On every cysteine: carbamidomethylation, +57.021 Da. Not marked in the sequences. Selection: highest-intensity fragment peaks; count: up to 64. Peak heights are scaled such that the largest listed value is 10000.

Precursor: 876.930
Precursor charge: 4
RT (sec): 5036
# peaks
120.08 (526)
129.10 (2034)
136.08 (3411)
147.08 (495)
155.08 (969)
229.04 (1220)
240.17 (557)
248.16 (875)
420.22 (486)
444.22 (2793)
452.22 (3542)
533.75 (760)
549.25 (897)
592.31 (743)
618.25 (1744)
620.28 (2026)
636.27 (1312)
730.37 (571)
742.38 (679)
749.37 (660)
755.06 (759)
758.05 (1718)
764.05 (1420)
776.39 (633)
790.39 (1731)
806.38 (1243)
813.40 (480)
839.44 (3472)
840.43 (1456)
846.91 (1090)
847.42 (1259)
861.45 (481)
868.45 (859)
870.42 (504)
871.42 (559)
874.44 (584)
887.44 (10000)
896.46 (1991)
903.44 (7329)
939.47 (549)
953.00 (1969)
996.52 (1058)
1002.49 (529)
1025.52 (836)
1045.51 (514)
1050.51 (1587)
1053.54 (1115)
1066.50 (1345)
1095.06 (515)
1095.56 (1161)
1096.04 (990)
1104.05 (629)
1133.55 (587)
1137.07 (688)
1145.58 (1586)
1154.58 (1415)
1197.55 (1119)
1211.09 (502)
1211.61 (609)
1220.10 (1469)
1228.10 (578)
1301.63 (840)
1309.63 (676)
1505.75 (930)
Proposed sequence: KCDVDIRKDLYANTVLSGGTTMYPGIADRM[Oxidation]Q - moderate, 80% / KCDVDIRKDLYANTVLSGGTTM[Oxidation]YPGIADRMQ - very weak, 15% / KCDVDIRKDLYANTVLSGGTTMYP[Oxidation]GIADRMQ - very weak, 5%
Too few site-determining ions to place the modification firmly.
Neutral mass: 3503.691 Da
Peaks accounted for (top candidate): 136.08 is imm Y; 147.08 is y1; 155.08 is int. PG; 420.22 is y8-CH4SO++; 444.22 is b7++; 452.22 is y8++; 533.75 is y9++; 618.25 is b5; 636.27 is y5; 730.37 is b12-H2O++; 806.38 is y7; 839.44 is y8-CH4SO; 846.91 is b14++; 847.42 is b14++ M+1; 870.42 is b7-NH3; 871.42 is b7-NH3 M+1; 887.44 is b7; 896.46 is b15++; 903.44 is y8; 953.00 is b16++; 996.52 is b17++; 1053.54 is b19++; 1066.50 is y9; 1095.06 is b20-H2O++; 1095.56 is b20-NH3++; 1104.05 is b20++; 1145.58 is b21-H2O++; 1154.58 is b21++; 1197.55 is y10; 1211.09 is b22-H2O++; 1220.10 is b22++; 1301.63 is b23++; 1309.63 is y24++

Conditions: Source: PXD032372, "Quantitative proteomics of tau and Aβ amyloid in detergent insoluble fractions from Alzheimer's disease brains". Source species: Homo sapiens. Conditions of this sample: material: frontal cortex; clinical group: Alzheimer's disease. The peptides come from proteins digested with Lys-N. Mass spectrometer Orbitrap Eclipse, fragmentation HCD.